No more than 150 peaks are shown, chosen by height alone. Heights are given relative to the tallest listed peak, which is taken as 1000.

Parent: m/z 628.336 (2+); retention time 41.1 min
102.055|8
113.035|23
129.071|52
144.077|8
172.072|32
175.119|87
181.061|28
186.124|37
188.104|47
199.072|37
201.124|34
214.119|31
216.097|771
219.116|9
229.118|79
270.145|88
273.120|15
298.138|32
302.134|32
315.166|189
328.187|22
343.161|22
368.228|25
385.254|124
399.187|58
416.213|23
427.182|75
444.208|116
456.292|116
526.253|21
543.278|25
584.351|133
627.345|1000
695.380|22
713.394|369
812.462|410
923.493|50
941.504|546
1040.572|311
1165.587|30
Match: TNVEVEQAPIR - possible, 50%; TNVEVEQAPLR - possible, 50%
The sequence fits with Ile and with Leu.
Observed mass: 1254.657 Da
Fragment assignments under the best match:
imm(E) 102.06
y1 175.12
int. NV-CO 186.12
a2 188.10
b2-NH3 199.07
int. VE-CO 201.12
int. NV 214.12
b2 216.10
int. VE 229.12
b3-NH3 298.14
b3 315.17
int. VEV 328.19
int. NVE 343.16
y3-NH3 368.23
y3 385.25
a4 416.21
b4-NH3 427.18
b4 444.21
y4 456.29
b5-NH3 526.25
b5 543.28
y5 584.35
y6-H2O 695.38
y6 713.39
y7 812.46
y8-H2O 923.49
y8 941.50
y9 1040.57

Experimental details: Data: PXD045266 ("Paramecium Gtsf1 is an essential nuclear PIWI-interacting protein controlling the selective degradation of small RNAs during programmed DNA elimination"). In terms of species, the sample is from Paramecium triaurelia. Sample conditions: strain: 51; material: whole cells; time: about 1.5 h before onset of autogamy; extract: anti-FLAG immunoprecipitation. Peptides were produced with trypsin as the protease. For these measurements the instrument was LTQ Orbitrap Elite.